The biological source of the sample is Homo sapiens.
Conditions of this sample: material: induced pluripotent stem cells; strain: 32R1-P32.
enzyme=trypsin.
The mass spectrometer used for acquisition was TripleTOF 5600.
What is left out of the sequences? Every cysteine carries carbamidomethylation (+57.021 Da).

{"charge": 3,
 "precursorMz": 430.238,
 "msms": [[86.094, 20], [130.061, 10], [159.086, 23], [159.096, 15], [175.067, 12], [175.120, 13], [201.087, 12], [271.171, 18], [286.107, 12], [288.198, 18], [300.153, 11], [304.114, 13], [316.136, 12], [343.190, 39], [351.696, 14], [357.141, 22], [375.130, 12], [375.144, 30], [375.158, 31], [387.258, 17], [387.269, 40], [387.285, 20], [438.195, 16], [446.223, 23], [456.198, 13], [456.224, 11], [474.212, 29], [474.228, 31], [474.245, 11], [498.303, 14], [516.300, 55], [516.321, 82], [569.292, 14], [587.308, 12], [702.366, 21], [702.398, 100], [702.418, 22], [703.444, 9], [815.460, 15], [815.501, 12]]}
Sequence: SSEAVIWEVLR
Confidence in the match: very strong
PTMs: none | Molecular formula: C58H93N15O18 | Calculated mass: 1287.6823 Da | Intensity explained: 57% | Bond coverage: 8 of 10 | Source protein: Melanoma-associated antigen D2 (MAGED2, Q9UNF1) | Residues: 386-396 | Protein's organism: Homo sapiens | Measured neutral mass: 1287.692 Da | Order not shown by the fragments: S1-E3
What each peak is: 702.398 y5, 516.321 y4, 387.269 y3, 343.190 y5-17^2+, 375.144 b4, 474.212 b5, 446.223 a5, 357.141 b4-18, 86.094 immonium L/I, 288.198 y2, 351.696 y5^2+, 498.303 y4-18, 569.292 b6-18, 175.120 y1, 304.114 b3, 201.087 EA internal, 286.107 b3-18, 587.308 b6, 300.153 EAV internal